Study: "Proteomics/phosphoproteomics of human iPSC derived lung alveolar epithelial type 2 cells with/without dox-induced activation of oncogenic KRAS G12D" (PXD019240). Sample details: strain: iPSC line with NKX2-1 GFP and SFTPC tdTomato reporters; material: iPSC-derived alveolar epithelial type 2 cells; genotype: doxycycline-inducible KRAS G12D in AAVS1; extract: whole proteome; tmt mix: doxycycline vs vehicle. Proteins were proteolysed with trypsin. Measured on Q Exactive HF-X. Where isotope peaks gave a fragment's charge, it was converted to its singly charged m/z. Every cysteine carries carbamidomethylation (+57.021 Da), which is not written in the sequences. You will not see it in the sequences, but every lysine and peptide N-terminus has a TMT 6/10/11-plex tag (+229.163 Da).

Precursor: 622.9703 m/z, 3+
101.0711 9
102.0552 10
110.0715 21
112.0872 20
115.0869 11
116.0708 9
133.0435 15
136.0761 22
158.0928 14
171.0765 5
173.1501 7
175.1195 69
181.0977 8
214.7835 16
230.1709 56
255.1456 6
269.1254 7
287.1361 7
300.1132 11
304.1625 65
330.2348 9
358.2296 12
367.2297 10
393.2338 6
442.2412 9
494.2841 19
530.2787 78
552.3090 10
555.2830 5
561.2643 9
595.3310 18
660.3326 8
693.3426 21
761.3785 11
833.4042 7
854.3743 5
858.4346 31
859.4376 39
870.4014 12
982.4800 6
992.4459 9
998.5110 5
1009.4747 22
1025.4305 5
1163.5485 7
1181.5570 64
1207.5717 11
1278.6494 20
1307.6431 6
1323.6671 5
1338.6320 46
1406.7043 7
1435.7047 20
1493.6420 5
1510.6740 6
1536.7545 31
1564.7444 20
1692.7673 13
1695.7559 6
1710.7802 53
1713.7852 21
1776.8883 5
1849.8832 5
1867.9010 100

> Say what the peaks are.
- 175.1195: y1+
- 304.1625: y2+
- 561.2643: y4+
- 660.3326: y5+
- 761.3785: y6+
- 858.4346: y7+
- 358.2296: b1+
- 530.2787: b3+
- 693.3426: b4+
- 1009.4747: b6+
- 1207.5717: b8+
- 158.0928: y1-NH3+
- 287.1361: y2-NH3+
- 992.4459: b6-NH3+
- 330.2348: a1+
- 555.2830: PTVQE internal
- 101.0711: imm. Q
- 102.0552: imm. E
- 112.0872: imm. R-NH3
- 133.0435: imm. C(cam)
- 136.0761: imm. Y
- 230.1709: intact tag

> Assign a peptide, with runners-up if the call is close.
QGDYCRPTVQEER
Assignment confidence: very strong, 99%

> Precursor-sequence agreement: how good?
With a calculated m/z of 622.9704, the error comes to -0.1 ppm.

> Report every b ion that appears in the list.
b1, b3, b4, b6 and b8.